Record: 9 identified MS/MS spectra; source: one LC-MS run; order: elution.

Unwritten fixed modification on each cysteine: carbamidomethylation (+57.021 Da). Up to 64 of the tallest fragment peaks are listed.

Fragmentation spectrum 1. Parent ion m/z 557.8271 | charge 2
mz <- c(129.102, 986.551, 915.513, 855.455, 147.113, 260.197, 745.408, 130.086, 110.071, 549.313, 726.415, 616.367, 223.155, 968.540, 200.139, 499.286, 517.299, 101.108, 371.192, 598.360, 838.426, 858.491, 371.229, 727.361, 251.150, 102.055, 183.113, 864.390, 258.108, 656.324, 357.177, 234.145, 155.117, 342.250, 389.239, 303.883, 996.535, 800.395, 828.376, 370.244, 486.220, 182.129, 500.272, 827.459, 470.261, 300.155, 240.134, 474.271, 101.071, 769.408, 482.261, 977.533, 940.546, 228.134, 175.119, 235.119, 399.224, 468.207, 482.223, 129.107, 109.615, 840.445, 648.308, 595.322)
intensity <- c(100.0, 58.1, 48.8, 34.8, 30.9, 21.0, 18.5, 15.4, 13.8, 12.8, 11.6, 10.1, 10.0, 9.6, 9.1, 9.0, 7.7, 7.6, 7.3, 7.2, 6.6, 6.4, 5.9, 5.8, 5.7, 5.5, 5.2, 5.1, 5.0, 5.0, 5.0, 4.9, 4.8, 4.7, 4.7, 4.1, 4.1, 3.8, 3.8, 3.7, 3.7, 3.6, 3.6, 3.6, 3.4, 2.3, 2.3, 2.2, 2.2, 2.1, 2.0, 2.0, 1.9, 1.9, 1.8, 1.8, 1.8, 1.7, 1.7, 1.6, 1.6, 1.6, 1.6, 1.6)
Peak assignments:
147.113  y1
260.197  y2
389.239  y3
517.299  y4
616.367  y5
745.408  y6
858.491  y7
915.513  y8
986.551  y9
200.139  b2
370.244  b4
499.286  b5
598.360  b6
726.415  b7
855.455  b8
968.540  b9
129.102  y1-H2O
130.086  y1-NH3
371.229  y3-H2O
500.272  y4-NH3
182.129  b2-H2O
183.113  b2-NH3
240.134  b3-NH3
482.261  b5-NH3
838.426  b8-NH3
101.108  a1
342.250  a4
827.459  a8
940.546  a9
549.313  p-NH3 2+
228.134  internal VQ
258.108  internal QE
300.155  internal GIE
357.177  internal EVQ
371.192  internal QEI
399.224  internal GIEV
470.261  internal IEVQ
486.220  internal EVQE
101.071  Imm-Q
102.055  Imm-E
Call: KAGIEVQEIK
Confidence: 99%
Next best: -
Mass error: +0.2 ppm; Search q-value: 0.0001; Taxon: Homo sapiens; Residues whose order the peaks leave open: none

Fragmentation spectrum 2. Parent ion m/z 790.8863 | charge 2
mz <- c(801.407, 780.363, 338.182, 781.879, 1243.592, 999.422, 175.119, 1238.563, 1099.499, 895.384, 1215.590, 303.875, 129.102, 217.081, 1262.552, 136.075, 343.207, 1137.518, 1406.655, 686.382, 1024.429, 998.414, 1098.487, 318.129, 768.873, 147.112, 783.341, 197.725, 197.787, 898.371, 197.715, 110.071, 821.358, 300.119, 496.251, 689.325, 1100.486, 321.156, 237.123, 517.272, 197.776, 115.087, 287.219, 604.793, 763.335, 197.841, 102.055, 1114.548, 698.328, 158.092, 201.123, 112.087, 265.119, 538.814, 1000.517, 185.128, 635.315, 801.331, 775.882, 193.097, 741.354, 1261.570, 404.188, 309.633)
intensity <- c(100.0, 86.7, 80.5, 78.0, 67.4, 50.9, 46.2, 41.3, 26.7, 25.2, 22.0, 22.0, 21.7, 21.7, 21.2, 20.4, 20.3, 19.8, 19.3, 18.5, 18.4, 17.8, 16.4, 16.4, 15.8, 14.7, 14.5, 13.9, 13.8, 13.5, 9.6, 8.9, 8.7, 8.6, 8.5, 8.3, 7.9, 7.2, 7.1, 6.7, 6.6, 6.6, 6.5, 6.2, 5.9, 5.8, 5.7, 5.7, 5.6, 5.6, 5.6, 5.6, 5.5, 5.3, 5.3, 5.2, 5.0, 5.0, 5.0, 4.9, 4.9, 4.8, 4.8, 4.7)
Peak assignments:
175.119  y1
338.182  y2
780.363  y6
895.384  y7
1024.429  y8
1137.518  y9
1238.563  y10
741.354  y12 2+
343.207  b3
686.382  b6
801.407  b7
1114.548  b10
1243.592  b11
1406.655  b12
158.092  y1-NH3
321.156  y2-NH3
763.335  y6-NH3
689.325  y11-NH3 2+
1215.590  a11
781.879  p-H2O 2+
102.055  Imm-E
112.087  Imm-R-NH3
136.075  Imm-Y
Call: VSRTLEDQANEYR
Confidence: 99%
Next best: -
Mass error: -0.6 ppm; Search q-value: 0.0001; Taxon: Homo sapiens; Residues whose order the peaks leave open: S2-R3, Q8-N10

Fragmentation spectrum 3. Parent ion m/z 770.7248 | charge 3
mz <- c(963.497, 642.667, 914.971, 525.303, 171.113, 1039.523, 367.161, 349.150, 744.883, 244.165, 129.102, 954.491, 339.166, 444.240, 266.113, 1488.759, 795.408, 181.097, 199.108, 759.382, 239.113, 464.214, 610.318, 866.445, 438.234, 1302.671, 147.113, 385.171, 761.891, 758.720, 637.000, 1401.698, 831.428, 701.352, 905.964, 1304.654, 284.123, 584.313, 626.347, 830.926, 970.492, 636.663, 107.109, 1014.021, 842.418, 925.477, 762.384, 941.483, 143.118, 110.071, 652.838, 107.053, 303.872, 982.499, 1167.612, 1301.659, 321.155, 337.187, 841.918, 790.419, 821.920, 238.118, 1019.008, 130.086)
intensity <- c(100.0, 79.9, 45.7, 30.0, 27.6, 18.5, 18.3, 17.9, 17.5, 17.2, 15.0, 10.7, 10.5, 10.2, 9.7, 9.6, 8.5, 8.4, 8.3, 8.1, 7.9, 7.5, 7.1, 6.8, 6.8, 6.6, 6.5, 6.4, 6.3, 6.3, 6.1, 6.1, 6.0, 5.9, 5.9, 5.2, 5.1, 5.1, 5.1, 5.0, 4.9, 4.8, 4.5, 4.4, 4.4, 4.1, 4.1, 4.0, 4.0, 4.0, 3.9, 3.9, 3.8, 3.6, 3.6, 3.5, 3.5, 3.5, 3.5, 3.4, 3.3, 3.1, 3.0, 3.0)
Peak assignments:
147.113  y1
244.165  y2
525.303  y5
626.347  y6
925.477  y9
982.499  y10
1039.523  y11
1167.612  y12
584.313  y12 2+
652.838  y13 2+
1488.759  y15
744.883  y15 2+
795.408  y16 2+
830.926  y17 2+
866.445  y18 2+
914.971  y19 2+
963.497  y20 2+
1014.021  y21 2+
284.123  b3
385.171  b4
129.102  y1-H2O
130.086  y1-NH3
821.920  y17-H2O 2+
905.964  y19-H2O 2+
954.491  y20-H2O 2+
266.113  b3-H2O
367.161  b4-H2O
464.214  b5-H2O
171.113  internal PT-CO
181.097  internal PT-H2O
199.108  internal PT
337.187  internal PPAA
438.234  internal PPAAT
110.071  Imm-H
831.428  y17 2+ 13C
Call: EGPTPPAATPSHKGGPAMTPPSPK
Confidence: 99%
Next best: -
Mass error: +2.2 ppm; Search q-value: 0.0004; Taxon: Homo sapiens; Residues whose order the peaks leave open: E1-P3, P10-S11, P16-M18, P20-S22

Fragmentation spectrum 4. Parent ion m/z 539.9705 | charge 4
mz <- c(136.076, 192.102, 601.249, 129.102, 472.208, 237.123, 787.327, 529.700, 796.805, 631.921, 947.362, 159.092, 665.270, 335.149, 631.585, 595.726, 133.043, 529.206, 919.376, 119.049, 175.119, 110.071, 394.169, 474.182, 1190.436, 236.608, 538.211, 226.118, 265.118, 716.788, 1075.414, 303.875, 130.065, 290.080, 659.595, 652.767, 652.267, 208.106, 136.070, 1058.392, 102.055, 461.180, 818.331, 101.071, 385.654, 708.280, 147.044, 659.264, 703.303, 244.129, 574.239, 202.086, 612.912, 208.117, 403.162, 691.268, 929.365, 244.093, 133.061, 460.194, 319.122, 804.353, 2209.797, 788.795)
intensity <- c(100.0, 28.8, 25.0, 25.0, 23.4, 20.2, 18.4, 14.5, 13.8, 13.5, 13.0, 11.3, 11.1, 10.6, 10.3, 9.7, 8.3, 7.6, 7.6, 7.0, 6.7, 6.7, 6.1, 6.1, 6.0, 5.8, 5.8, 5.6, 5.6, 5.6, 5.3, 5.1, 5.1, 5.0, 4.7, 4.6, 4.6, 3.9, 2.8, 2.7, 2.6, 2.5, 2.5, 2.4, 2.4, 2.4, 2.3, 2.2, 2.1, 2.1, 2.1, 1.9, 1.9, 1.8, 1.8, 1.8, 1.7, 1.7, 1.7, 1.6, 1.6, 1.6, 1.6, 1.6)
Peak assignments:
175.119  y1
335.149  y2
472.208  y3
236.608  y3 2+
601.249  y4
787.327  y5
394.169  y5 2+
947.362  y6
474.182  y6 2+
1075.414  y7
538.211  y7 2+
1190.436  y8
595.726  y8 2+
652.267  y9 2+
716.788  y10 2+
796.805  y11 2+
574.239  y12 3+
631.585  y14 3+
665.270  y15 3+
265.118  b2
385.654  y5-NH3 2+
1058.392  y7-NH3
529.206  y7-H2O 2+
529.700  y7-NH3 2+
237.123  a2
244.093  internal DQ
244.129  internal DK
290.080  internal CE
403.162  internal CEL
461.180  internal GDKC
101.071  Imm-Q
102.055  Imm-E
110.071  Imm-H
133.043  Imm-C(cam)
136.076  Imm-Y
159.092  Imm-W
631.921  y14 3+ 13C
652.767  y9 2+ 13C
Call: YTGDKCELDQCWEHCR
Confidence: 99%
Next best: -
Mass error: +0.9 ppm; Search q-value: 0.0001; Taxon: Homo sapiens; Residues whose order the peaks leave open: G3-D4

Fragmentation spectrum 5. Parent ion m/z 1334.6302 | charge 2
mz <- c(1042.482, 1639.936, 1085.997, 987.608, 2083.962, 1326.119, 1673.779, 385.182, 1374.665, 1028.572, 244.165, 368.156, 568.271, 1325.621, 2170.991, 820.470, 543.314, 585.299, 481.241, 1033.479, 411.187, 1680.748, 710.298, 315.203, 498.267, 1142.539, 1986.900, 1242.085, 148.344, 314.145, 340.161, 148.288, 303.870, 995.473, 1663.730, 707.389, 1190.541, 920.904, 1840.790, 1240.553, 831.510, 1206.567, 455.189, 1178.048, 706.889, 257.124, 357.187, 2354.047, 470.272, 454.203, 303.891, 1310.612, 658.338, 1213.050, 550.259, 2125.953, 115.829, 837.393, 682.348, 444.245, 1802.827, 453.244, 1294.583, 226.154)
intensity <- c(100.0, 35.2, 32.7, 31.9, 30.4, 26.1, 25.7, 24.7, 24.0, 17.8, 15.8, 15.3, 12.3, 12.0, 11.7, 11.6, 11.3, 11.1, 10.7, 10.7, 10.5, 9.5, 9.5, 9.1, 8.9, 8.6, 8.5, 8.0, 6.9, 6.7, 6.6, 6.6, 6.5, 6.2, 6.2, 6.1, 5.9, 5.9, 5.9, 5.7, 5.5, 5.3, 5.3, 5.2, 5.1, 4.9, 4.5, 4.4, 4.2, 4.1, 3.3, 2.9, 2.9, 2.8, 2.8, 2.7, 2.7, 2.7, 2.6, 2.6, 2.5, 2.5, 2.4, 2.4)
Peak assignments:
244.165  y2
315.203  y3
444.245  y4
543.314  y5
658.338  y6
1190.541  y10
1374.665  y12
1673.779  y15
837.393  y15 2+
1802.827  y16
1986.900  y18
2083.962  y19
1042.482  y19 2+
2170.991  y20
1085.997  y20 2+
1142.539  y21 2+
1178.048  y22 2+
1206.567  y23 2+
1242.085  y24 2+
257.124  b3
314.145  b4
385.182  b5
498.267  b6
585.299  b7
682.348  b8
995.473  b11
1294.583  b14
2125.953  b21
2354.047  b23
1213.050  b24 2+
226.154  y2-H2O
1033.479  y19-H2O 2+
368.156  b5-NH3
481.241  b6-NH3
568.271  b7-NH3
357.187  a5
470.272  a6
1325.621  p-H2O 2+
1326.119  p-NH3 2+
411.187  internal PPSE
Call: NAAGAISPPSEPSDAITCRDDVEAPK
Confidence: 99%
Next best: -
Mass error: +0.5 ppm; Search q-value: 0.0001; Taxon: Homo sapiens; Residues whose order the peaks leave open: N1-A2, P9-S10, P12-D14, A15-I16, T17-D20, P25-K26

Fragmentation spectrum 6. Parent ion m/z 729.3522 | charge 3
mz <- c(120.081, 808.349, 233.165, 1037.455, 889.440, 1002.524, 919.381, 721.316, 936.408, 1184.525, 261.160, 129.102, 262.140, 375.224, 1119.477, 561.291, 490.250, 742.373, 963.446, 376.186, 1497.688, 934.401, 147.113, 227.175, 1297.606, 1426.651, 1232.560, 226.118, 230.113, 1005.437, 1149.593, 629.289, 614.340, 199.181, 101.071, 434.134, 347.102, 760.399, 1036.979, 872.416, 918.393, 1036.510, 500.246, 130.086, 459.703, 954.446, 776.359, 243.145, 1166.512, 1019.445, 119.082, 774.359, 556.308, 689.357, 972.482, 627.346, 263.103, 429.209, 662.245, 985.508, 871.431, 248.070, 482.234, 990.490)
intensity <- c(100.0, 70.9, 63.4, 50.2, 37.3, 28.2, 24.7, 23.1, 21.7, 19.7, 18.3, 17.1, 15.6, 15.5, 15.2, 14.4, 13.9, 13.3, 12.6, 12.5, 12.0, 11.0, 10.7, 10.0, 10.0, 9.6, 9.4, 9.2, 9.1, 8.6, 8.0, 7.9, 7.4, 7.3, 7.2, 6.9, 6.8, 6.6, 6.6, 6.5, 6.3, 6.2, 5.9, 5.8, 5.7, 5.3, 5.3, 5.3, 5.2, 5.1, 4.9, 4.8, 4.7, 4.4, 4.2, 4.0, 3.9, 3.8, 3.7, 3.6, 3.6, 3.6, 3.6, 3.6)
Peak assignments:
147.113  y1
262.140  y2
375.224  y3
490.250  y4
561.291  y5
721.316  y6
808.349  y7
936.408  y8
1037.455  y9
1184.525  y10
1297.606  y11
1426.651  y12
1497.688  y13
963.446  y17 2+
1036.979  y18 2+
261.160  b2
376.186  b3
689.357  b6
760.399  b7
889.440  b8
1002.524  b9
1149.593  b10
129.102  y1-H2O
130.086  y1-NH3
918.393  y8-H2O
919.381  y8-NH3
459.703  y8-H2O 2+
1019.445  y9-H2O
1166.512  y10-H2O
429.209  b4-H2O
871.431  b8-H2O
872.416  b8-NH3
954.446  b17-NH3 2+
233.165  a2
230.113  internal TQ
243.145  internal NK
248.070  internal SC
263.103  internal FD
347.102  internal CAD
434.134  internal SCAD
101.071  Imm-Q
120.081  Imm-F
Call: LFDANKAELFTQSCADLDK
Confidence: 99%
Next best: -
Mass error: -0.6 ppm; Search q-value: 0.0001; Taxon: Homo sapiens; Residues whose order the peaks leave open: A4-K6

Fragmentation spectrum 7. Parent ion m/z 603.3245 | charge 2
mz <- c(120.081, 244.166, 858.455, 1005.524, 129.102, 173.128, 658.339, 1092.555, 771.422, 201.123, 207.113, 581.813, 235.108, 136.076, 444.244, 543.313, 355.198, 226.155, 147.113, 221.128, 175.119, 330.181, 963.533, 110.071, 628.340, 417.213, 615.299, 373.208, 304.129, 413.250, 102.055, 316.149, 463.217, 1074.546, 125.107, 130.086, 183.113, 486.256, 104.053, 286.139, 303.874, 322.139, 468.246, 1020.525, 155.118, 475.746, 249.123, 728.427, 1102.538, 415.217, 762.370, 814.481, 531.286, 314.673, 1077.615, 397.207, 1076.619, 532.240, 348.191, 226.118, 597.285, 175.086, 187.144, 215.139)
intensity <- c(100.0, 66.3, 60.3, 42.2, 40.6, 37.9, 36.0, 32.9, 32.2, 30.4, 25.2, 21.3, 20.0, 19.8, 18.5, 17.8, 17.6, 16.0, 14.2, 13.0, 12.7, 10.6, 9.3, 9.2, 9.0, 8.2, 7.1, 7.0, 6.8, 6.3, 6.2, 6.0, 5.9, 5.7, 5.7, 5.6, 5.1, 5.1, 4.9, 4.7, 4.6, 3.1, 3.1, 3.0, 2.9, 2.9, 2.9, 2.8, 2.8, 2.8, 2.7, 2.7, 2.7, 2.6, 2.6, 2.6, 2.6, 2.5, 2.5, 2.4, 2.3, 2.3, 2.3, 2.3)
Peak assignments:
147.113  y1
244.166  y2
373.208  y3
444.244  y4
543.313  y5
658.339  y6
771.422  y7
858.455  y8
1005.524  y9
1092.555  y10
201.123  b2
348.191  b3
129.102  y1-H2O
130.086  y1-NH3
226.155  y2-H2O
355.198  y3-H2O
1074.546  y10-H2O
183.113  b2-H2O
330.181  b3-H2O
417.213  b4-H2O
173.128  a2
207.113  internal SF-CO
235.108  internal SF
286.139  internal DVA
304.129  internal SFS-H2O
316.149  internal SLD
322.139  internal SFS
397.207  internal VAEP
415.217  internal SLDV
463.217  internal FSLD
102.055  Imm-E
120.081  Imm-F
Call: LSFSLDVAEPK
Confidence: 99%
Next best: -
Mass error: +0.4 ppm; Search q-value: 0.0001; Taxon: Homo sapiens; Residues whose order the peaks leave open: none

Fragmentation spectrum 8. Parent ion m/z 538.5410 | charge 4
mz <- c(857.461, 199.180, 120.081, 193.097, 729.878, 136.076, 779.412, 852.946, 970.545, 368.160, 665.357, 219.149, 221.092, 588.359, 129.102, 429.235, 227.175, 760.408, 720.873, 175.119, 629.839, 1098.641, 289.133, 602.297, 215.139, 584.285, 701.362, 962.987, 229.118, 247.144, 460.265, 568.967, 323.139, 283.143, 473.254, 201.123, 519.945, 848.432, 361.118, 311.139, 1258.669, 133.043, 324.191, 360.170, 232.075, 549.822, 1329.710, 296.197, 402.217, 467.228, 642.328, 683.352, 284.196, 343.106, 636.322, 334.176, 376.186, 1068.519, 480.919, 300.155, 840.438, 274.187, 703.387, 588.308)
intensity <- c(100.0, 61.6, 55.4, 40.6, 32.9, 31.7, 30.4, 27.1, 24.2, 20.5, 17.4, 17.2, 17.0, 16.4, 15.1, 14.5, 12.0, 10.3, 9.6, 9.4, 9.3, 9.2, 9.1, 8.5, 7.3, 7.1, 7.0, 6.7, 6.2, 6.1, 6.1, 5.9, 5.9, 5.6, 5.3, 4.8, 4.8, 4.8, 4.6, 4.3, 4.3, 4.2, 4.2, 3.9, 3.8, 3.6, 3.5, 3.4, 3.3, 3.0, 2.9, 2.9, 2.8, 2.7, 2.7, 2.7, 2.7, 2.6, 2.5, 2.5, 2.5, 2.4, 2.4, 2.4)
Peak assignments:
175.119  y1
274.187  y2
460.265  y3
588.359  y4
703.387  y5
760.408  y6
857.461  y7
429.235  y7 2+
970.545  y8
1098.641  y9
549.822  y9 2+
1258.669  y10
629.839  y10 2+
1329.710  y11
665.357  y11 2+
729.878  y12 2+
779.412  y13 2+
519.945  y13 3+
852.946  y14 2+
568.967  y14 3+
962.987  y16 2+
642.328  y16 3+
227.175  b2
284.196  b3
840.438  y7-NH3
720.873  y12-H2O 2+
199.180  a2
193.097  internal GY-CO
201.123  internal VE-CO
219.149  internal FV-CO
221.092  internal GY
229.118  internal VE
232.075  internal AC
247.144  internal FV
283.143  internal YF-CO
289.133  internal CK
300.155  internal VEA
311.139  internal YF
334.176  internal IGY
343.106  internal EAC-H2O
360.170  internal ACK
361.118  internal EAC
368.160  internal GYF
376.186  internal FVE
402.217  internal CKL
467.228  internal GYFV
473.254  internal ACKL
584.285  internal PGDKW
683.352  internal PGDKWV
120.081  Imm-F
133.043  Imm-C(cam)
136.076  Imm-Y
Call: IIGYFVEACKLPGDKWVR
Confidence: 99%
Next best: -
Mass error: +0.1 ppm; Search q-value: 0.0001; Taxon: Homo sapiens; Residues whose order the peaks leave open: none

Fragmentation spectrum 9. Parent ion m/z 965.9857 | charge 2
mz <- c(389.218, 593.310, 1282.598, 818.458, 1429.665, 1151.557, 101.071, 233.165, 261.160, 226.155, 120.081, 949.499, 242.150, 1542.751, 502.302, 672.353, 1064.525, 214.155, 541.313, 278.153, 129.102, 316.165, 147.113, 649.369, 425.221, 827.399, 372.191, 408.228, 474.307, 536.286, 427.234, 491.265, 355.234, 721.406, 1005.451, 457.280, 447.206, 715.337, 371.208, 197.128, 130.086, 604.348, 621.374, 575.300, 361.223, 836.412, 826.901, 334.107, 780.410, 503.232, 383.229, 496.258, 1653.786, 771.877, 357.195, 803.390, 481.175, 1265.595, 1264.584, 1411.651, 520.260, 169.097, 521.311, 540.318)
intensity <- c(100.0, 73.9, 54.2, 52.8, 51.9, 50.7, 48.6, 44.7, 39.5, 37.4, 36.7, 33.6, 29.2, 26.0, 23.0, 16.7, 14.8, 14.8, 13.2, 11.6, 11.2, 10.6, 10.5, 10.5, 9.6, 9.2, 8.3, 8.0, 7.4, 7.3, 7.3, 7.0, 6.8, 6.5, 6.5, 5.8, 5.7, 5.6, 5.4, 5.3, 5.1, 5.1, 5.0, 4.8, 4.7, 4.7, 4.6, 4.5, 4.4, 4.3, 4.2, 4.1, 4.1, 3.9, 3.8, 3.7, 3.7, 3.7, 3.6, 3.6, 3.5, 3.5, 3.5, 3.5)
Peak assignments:
147.113  y1
278.153  y2
425.221  y3
496.258  y4
593.310  y5
721.406  y6
818.458  y7
949.499  y8
1064.525  y9
1151.557  y10
1282.598  y11
1429.665  y12
715.337  y12 2+
1542.751  y13
771.877  y13 2+
261.160  b2
389.218  b3
502.302  b4
649.369  b5
780.410  b6
129.102  y1-H2O
130.086  y1-NH3
1264.584  y11-H2O
1411.651  y12-H2O
826.901  y14-H2O 2+
371.208  b3-H2O
372.191  b3-NH3
233.165  a2
361.223  a3
474.307  a4
621.374  a5
169.097  internal PA
214.155  internal LQ-CO
226.155  internal PK
242.150  internal LQ
316.165  internal PAF
334.107  internal MSD
355.234  internal LQL
357.195  internal MPK
447.206  internal PAFM
481.175  internal FMSD
520.260  internal QLFM
541.313  internal PKPAF
672.353  internal PKPAFM
101.071  Imm-Q
120.081  Imm-F
1265.595  y11-H2O 13C
Call: FLQLFMSDMPKPAFMK
Confidence: 99%
Next best: -
Mass error: +0.7 ppm; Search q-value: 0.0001; Taxon: Homo sapiens; Residues whose order the peaks leave open: F1-L2

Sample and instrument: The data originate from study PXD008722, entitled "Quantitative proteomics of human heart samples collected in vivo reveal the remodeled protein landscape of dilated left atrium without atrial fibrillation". Source organism: Homo sapiens. Experimental condition: material: right atrium biopsy; clinical group: mitral valve regurgitation; fraction: 7. The peptides result from digestion with trypsin. The spectra come from Q Exactive, and fragmentation was by HCD.